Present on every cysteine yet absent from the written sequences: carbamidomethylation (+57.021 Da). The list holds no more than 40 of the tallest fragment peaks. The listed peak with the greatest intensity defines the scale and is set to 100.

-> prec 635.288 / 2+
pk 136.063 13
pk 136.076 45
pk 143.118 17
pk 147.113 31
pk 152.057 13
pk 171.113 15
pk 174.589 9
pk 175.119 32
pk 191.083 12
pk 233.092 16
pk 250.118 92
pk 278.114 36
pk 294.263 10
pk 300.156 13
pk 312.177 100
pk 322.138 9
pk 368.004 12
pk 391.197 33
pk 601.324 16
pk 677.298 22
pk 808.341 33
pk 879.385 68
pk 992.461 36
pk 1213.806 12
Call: NYLAMSYDHR [high]
Mods: none; Elemental formula: C55H80N16O17S; Calculated mass: 1268.5608 Da; Share of listed intensity explained: 71%; Bonds covered: 6 of 9; Species: Cupriavidus metallidurans; Peptide ends: one end was not made by the enzyme; Order not fixed by the main ion series: N1-Y2, S6-D8
Peak labels:
pk 136.063 13 <?>
pk 136.076 45 <Y immonium>
pk 143.118 17 <?>
pk 147.113 31 <?>
pk 152.057 13 <?>
pk 171.113 15 <?>
pk 174.589 9 <?>
pk 175.119 32 <y1+>
pk 191.083 12 <?>
pk 233.092 16 <?>
pk 250.118 92 <a2+>
pk 278.114 36 <b2+>
pk 294.263 10 <?>
pk 300.156 13 <?>
pk 312.177 100 <y2+>
pk 322.138 9 <?>
pk 368.004 12 <?>
pk 391.197 33 <b3+>
pk 601.324 16 <?>
pk 677.298 22 <y5+>
pk 808.341 33 <y6+>
pk 879.385 68 <y7+>
pk 992.461 36 <y8+>
pk 1213.806 12 <?>

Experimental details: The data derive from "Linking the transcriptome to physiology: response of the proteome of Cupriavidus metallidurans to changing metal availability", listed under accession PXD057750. Origin (species): Cupriavidus metallidurans CH34. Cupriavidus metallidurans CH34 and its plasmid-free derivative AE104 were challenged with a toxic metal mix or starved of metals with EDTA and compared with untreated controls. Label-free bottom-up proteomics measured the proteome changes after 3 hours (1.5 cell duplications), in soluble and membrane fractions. Conditions of this sample: medium: Tris-buffered mineral salt medium with sodium gluconate. The protease here was trypsin. Tandem mass spectra were obtained on Orbitrap Exploris 480 by means of HCD fragmentation.